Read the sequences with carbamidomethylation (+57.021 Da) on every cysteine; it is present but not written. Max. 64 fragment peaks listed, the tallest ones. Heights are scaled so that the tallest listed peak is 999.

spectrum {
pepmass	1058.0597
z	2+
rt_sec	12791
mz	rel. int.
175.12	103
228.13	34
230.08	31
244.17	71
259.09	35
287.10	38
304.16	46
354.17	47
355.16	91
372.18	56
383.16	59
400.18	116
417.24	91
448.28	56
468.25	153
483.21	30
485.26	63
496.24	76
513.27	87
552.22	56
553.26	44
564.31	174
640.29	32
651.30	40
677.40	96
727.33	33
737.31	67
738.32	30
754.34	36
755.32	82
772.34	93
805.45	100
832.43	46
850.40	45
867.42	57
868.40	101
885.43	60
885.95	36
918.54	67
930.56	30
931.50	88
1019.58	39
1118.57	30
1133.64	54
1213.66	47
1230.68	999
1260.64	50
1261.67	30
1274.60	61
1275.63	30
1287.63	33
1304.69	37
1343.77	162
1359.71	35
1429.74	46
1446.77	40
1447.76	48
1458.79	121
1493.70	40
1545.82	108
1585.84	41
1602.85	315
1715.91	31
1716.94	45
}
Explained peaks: 175.12 -> y1, 304.16 -> y2, 417.24 -> y3, 564.31 -> y4, 677.40 -> y5, 805.45 -> y6, 918.54 -> y7, 1019.58 -> y8, 1133.64 -> y9, 1230.68 -> y10, 1343.77 -> y11, 1458.79 -> y12, 1545.82 -> y13, 1602.85 -> y14, 1715.91 -> y15, 400.18 -> b4, 513.27 -> b5, 772.34 -> b8, 885.43 -> b9, 1213.66 -> y10-NH3, 1585.84 -> y14-NH3, 383.16 -> b4-NH3, 496.24 -> b5-NH3, 553.26 -> b6-NH3, 640.29 -> b7-NH3, 754.34 -> b8-H2O, 755.32 -> b8-NH3, 867.42 -> b9-H2O, 868.40 -> b9-NH3, 372.18 -> a4, 228.13 -> internal NL, 230.08 -> internal DN, 287.10 -> internal GDN
Sequence: LGDNLGSDLPNTLQIFLER (prob. 0.99)
PTMs: none | Formula: C93H151N25O31 | Matched intensity: 70% | Bonds covered: 15 of 18 | Neutral mass: 2114.105 Da | Residues whose order the peaks leave open: L1-N4

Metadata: The sample material stems from Homo sapiens. Conditions of this sample: strain: LoVo. Method used for fragmentation: HCD.